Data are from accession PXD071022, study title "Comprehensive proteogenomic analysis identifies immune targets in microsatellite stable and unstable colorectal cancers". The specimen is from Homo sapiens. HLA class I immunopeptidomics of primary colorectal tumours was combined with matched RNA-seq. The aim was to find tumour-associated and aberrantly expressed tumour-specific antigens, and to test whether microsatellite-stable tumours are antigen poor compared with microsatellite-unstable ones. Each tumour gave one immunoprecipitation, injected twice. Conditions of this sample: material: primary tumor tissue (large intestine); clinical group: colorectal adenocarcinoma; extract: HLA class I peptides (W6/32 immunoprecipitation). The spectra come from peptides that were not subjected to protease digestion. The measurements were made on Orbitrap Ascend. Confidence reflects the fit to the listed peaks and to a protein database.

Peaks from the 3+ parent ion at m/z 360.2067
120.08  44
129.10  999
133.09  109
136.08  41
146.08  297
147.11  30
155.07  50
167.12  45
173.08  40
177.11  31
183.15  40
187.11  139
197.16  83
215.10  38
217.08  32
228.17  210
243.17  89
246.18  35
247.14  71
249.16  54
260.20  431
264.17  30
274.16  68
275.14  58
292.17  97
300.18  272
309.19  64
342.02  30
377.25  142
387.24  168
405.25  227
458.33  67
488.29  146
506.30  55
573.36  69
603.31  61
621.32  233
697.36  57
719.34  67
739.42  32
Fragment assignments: y1-H2O = 129.10; y2 = 260.20; b3 = 405.25; b3-H2O = 387.24; y4 = 488.29; a3 = 377.25; b2 = 292.17; y2-NH3 = 243.17; b2-H2O = 274.16; b2-NH3 = 275.14; immonium Y = 136.08; y1 = 147.11; a2 = 264.17
Shortlist: {"KYLWNNIK": "99%"}
Calculated monoisotopic mass: 1077.5971 Da; Precursor error: +1.1 ppm; Share of listed intensity explained: 52%; Backbone bonds with an ion: 5 of 7; Order not fixed by the main ion series: K1-Y2
Probable co-eluting peptide: KYITDVVKL/3 at m/z 360.22, with y4 = 458.33; b4 = 506.30; y5 = 573.36; b5 = 621.32